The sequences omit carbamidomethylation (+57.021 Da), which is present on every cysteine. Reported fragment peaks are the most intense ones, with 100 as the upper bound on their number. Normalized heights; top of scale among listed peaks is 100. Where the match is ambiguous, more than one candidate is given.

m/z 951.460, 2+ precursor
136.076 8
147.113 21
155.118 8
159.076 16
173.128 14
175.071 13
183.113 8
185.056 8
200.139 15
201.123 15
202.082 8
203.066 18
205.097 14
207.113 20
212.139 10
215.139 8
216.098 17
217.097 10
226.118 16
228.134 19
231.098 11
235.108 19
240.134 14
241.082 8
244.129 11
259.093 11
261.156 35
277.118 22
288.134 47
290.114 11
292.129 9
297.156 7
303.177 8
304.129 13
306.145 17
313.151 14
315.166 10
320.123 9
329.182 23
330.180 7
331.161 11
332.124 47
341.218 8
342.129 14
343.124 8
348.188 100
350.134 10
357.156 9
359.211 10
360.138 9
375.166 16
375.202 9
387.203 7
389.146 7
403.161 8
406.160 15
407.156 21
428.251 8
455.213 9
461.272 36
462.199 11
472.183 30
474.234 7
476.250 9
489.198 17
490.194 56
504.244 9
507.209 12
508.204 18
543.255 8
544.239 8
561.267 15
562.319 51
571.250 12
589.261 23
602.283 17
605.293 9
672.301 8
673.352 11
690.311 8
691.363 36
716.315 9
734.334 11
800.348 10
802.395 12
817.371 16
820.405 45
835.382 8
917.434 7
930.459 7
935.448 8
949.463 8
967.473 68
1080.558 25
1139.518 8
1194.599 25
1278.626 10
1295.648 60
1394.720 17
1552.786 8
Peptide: DSFGTVTNLFEETISNK
Confidence in the match: 0.99
Calculated monoisotopic mass: 1900.9054 Da; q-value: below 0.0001; Order taken from the database: D1-S2
Marked peaks: 147.113 y1; 159.076 GT internal; 173.128 TV-CO internal; 175.071 a2; 183.113 TV-H2O internal; 185.056 b2-H2O; 200.139 NL-CO internal; 201.123 TV internal; 202.082 SN internal; 203.066 b2; 205.097 FG internal; 207.113 SF-CO internal; 215.139 TI internal; 216.098 TN internal; 217.097 SF-H2O internal; 228.134 NL internal; 231.098 ET internal; 235.108 SF internal; 241.082 EE-H2O internal; 244.129 y2-NH3; 259.093 EE internal; 261.156 y2; 277.118 FE internal; 288.134 FGT-H2O internal; 292.129 SFG internal; 297.156 VTN-H2O internal; 306.145 FGT internal; 315.166 VTN internal; 329.182 TNL internal; 330.180 y3-H2O; 331.161 y3-NH3; 332.124 b3-H2O; 342.129 EET-H2O internal; 348.188 y3; 350.134 b3; 360.138 EET internal; 375.202 NLF internal; 389.146 b4-H2O; 406.160 FEE internal; 407.156 b4; 428.251 VTNL internal; 461.272 y4; 476.250 TNLF internal; 490.194 b5-H2O; 504.244 NLFE internal; 507.209 FEET internal; 508.204 b5; 562.319 y5; 589.261 b6-H2O; 673.352 y6-H2O; 690.311 b7-H2O; 691.363 y6; 802.395 y7-H2O; 820.405 y7; 917.434 b9-H2O; 935.448 b9; 949.463 y8-H2O; 967.473 y8; 1080.558 y9; 1194.599 y10; 1278.626 y11-NH3; 1295.648 y11; 1394.720 y12; 1552.786 y14

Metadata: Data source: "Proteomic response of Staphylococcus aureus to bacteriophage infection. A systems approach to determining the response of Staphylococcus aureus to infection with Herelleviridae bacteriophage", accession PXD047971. The sample originates from Staphylococcus aureus. Sample details: strain: SA191REV (sequence type 239); material: cells; medium: LB. Proteolysis was carried out with trypsin. Acquisition instrument: Q Exactive HF.